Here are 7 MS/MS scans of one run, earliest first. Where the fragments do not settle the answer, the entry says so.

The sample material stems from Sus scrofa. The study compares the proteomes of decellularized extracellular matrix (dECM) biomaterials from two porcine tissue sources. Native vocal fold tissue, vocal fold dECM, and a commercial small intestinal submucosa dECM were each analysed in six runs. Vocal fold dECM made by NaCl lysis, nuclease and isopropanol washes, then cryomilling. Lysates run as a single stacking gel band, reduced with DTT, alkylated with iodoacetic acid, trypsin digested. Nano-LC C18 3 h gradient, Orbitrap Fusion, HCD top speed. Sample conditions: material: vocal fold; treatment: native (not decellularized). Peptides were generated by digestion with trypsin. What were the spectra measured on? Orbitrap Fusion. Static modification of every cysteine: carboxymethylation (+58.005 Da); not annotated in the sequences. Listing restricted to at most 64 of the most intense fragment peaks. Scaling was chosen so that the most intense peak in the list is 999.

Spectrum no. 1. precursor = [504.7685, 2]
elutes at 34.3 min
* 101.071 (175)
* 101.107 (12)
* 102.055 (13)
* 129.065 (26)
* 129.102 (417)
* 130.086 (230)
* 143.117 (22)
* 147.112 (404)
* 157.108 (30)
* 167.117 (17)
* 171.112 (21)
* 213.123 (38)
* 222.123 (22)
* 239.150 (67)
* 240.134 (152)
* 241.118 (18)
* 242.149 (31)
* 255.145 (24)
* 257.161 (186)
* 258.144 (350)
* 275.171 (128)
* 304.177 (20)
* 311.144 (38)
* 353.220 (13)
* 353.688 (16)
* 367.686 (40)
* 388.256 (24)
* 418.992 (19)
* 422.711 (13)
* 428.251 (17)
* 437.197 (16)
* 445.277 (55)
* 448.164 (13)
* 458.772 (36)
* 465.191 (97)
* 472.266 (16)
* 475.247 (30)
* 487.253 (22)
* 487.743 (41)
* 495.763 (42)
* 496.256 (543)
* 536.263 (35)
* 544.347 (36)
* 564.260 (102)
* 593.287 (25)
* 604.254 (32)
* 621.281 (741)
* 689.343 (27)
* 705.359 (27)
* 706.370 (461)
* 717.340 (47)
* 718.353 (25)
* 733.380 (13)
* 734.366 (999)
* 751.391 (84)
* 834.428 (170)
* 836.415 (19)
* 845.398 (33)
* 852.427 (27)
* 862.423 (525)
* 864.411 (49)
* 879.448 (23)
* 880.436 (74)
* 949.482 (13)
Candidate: RFCVGLQK
How sure: 99%
Next best: none
Matched intensity: 87%
Cleavages seen: 7 of 7
Measured neutral mass: 1007.522 Da
Peak annotations: 734.366 b6, 621.281 b5, 496.256 p-NH3++, 862.423 b7, 706.370 a6, 129.102 y1-H2O, 147.112 y1, 258.144 y2-NH3, 130.086 y1-NH3, 257.161 y2-H2O, 101.071 imm Q, 834.428 a7, 275.171 y2, 564.260 b4, 465.191 b3, 445.277 y4, 717.340 b6-NH3, 495.763 p-H2O++, 367.686 b6++, 311.144 b5++, 544.347 y5, 536.263 a4, 845.398 b7-NH3, 604.254 b5-NH3, 242.149 int. LQ, 705.359 y6, 852.427 y7, 593.287 a5, 388.256 y3, 143.117 int. GL-CO, 171.112 int. GL, 304.177 b2, 428.251 y4-NH3, 437.197 a3, 422.711 b7-H2O++, 448.164 b3-NH3, 101.107 imm K

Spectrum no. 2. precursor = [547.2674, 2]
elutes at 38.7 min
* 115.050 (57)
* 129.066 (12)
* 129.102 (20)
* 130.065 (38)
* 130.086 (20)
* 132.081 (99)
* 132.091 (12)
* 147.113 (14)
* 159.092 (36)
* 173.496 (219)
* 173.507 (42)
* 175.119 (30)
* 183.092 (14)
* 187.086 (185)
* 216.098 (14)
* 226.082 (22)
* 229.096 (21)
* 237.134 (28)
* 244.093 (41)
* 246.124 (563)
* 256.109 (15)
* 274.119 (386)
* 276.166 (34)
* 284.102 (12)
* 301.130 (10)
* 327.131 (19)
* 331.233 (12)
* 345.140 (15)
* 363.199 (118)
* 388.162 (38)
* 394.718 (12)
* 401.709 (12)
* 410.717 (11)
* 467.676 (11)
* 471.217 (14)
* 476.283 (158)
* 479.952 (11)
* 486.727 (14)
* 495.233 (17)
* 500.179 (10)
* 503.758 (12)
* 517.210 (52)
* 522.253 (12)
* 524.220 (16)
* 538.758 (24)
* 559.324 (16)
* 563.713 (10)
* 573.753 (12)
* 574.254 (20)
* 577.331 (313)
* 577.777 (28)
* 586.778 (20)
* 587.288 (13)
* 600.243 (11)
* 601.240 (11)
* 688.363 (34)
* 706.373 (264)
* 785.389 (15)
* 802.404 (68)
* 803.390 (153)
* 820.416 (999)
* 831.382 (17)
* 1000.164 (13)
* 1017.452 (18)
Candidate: SWNETLSTR
How sure: 99%
Next best: none
Matched intensity: 75%
Cleavages seen: 7 of 8
Measured neutral mass: 1092.520 Da
Peak annotations: 820.416 y7, 246.124 a2, 274.119 b2, 577.331 y5, 706.373 y6, 476.283 y4, 803.390 y7-NH3, 363.199 y3, 802.404 y7-H2O, 244.093 int. NE, 388.162 b3, 159.092 imm W, 688.363 y6-H2O, 276.166 y2, 175.119 y1, 538.758 p-NH3++, 226.082 int. NE-H2O, 327.131 int. NET-H2O, 495.233 y8-NH3++, 559.324 y5-H2O, 345.140 int. NET, 256.109 b2-H2O, 216.098 int. NE-CO, 401.709 y7-H2O++, 600.243 b5-H2O, 410.717 y7++, 500.179 b4-NH3, 301.130 int. WN

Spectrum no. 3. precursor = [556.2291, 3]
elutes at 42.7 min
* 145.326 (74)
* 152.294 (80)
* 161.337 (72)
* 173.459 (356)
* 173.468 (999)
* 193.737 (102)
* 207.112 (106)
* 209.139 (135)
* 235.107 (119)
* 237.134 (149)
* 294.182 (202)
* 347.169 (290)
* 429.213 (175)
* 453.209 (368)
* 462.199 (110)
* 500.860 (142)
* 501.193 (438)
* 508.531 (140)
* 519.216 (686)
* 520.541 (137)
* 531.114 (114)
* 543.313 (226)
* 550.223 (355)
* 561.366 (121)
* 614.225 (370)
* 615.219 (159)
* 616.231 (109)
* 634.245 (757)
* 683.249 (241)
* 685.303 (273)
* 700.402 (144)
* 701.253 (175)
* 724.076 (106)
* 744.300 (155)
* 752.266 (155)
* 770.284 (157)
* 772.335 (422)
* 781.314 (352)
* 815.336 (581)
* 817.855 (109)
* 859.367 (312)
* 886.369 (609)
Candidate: TGEHDFGAAFDGDGDR
How sure: 90%
Next best: none
Matched intensity: 37%
Cleavages seen: 7 of 15
Measured neutral mass: 1665.665 Da
Peak annotations: 634.245 y6, 519.216 y5, 886.369 b9, 815.336 b8, 550.223 p-H2O+++, 781.314 y7, 347.169 y3, 744.300 b7, 462.199 y4, 616.231 y6-H2O

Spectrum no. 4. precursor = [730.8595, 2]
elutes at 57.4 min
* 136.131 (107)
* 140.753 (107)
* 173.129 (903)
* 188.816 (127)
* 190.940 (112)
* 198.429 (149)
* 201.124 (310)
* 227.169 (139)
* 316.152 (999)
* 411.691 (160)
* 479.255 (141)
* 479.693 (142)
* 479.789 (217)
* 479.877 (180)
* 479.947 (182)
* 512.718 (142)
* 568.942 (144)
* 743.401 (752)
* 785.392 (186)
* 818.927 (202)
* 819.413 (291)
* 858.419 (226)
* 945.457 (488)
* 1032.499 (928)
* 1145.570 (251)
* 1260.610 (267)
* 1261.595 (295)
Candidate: SLDLSSDPDLAAEK
How sure: 90%
Next best: none
Matched intensity: 63%
Cleavages seen: 6 of 13
Measured neutral mass: 1459.704 Da
Peak annotations: 316.152 b3, 1032.499 y10, 173.129 a2, 743.401 y7, 945.457 y9, 201.124 b2, 1260.610 y12, 1145.570 y11, 858.419 y8

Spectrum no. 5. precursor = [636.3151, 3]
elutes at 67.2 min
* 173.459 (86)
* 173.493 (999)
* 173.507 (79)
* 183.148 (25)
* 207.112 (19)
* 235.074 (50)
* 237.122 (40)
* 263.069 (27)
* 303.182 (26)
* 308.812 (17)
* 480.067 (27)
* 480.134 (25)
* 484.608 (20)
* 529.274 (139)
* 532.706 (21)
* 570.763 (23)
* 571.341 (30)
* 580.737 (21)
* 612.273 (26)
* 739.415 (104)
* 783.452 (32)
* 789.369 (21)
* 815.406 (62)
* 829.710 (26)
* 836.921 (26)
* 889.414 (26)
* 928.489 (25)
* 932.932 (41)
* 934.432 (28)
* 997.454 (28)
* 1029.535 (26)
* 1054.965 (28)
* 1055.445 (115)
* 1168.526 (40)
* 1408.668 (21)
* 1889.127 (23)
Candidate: AYTGREFDDLPLPEQR
How sure: 90%
Next best: none
Matched intensity: 20%
Cleavages seen: 5 of 15
Measured neutral mass: 1905.923 Da
Peak annotations: 529.274 y4, 1055.445 b9, 739.415 y6, 1168.526 b10, 836.921 y14++, 303.182 y2, 207.112 a2

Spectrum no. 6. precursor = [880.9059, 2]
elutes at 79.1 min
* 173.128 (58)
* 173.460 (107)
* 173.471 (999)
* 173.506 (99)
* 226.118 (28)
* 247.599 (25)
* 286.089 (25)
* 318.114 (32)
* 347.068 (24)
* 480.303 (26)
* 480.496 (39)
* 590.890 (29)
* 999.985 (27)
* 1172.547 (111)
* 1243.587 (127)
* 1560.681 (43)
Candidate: TVGCVAGDEESYVVFK
How sure: 60%
Next best: none
Measured neutral mass: 1759.797 Da
Peak annotations: 1243.587 y11, 1172.547 y10, 173.128 a2, 1560.681 y14

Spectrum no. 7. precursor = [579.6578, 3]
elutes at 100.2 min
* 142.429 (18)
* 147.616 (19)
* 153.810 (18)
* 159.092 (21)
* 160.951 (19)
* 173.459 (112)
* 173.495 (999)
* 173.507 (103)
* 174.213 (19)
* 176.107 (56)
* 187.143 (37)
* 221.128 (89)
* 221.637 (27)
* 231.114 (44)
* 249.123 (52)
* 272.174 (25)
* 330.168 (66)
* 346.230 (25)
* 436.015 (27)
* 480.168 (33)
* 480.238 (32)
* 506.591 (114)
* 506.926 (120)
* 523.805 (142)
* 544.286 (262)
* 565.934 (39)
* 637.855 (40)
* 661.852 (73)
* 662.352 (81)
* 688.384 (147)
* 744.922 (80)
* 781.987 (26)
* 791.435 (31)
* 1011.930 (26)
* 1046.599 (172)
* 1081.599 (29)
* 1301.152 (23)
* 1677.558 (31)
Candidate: FTITDLPTDAKIFVR
How sure: 90%
Next best: none
Matched intensity: 25%
Cleavages seen: 4 of 14
Measured neutral mass: 1735.952 Da
Peak annotations: 1046.599 y9, 688.384 y12++, 523.805 y9++, 221.128 a2, 744.922 y13++, 330.168 int. ITD, 249.123 b2, 231.114 b2-H2O, 637.855 y11++